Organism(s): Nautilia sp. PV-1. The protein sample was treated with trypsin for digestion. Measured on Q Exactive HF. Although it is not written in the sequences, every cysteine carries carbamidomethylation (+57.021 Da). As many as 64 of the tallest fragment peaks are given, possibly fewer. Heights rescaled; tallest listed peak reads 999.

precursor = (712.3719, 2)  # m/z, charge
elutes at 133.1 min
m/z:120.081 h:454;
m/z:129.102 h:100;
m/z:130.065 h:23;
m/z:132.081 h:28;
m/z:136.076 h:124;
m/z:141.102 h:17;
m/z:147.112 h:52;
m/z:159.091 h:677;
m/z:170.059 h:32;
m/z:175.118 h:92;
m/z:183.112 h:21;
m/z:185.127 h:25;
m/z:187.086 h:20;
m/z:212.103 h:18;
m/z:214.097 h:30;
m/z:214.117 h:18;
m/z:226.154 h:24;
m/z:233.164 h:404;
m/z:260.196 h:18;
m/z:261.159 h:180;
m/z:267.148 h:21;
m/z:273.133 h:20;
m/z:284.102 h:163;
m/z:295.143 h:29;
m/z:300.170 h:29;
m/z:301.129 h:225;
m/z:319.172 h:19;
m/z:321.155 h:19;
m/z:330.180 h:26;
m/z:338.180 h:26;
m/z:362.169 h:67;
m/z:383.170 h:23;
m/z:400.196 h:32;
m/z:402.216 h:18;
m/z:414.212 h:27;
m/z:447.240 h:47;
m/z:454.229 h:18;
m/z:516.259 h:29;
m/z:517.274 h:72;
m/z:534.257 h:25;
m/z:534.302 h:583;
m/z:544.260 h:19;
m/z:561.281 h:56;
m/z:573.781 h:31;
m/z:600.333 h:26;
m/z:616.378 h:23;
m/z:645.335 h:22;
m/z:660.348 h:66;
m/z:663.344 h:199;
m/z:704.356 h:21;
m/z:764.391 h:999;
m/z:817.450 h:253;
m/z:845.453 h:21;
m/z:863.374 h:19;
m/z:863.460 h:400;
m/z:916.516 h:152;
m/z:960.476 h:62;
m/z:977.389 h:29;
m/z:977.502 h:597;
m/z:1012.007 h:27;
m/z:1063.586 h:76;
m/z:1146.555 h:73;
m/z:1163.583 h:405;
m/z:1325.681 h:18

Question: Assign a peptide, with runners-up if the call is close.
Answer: FLWNVTEPVYR - confident

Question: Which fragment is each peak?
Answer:
175.118 y1
338.180 y2
534.302 y4
663.344 y5
764.391 y6
863.460 y7
977.502 y8
1163.583 y9
261.159 b2
447.240 b3
561.281 b4
660.348 b5
321.155 y2-NH3
517.274 y4-NH3
645.335 y5-H2O
845.453 y7-H2O
960.476 y8-NH3
1146.555 y9-NH3
573.781 y9-NH3(2+)
544.260 b4-NH3
233.164 a2
214.117 int. NV
273.133 int. WN-CO
300.170 int. LW
301.129 int. WN
400.196 int. WNV
414.212 int. LWN
120.081 F immonium
136.076 Y immonium
159.091 W immonium
Looks chimeric with: VDFFVSNAIISGR/2 at m/z 712.88, with y3 319.172, b3 362.169, y6 616.378, y8 817.450, y9 916.516, y10 1063.586, y12 1325.681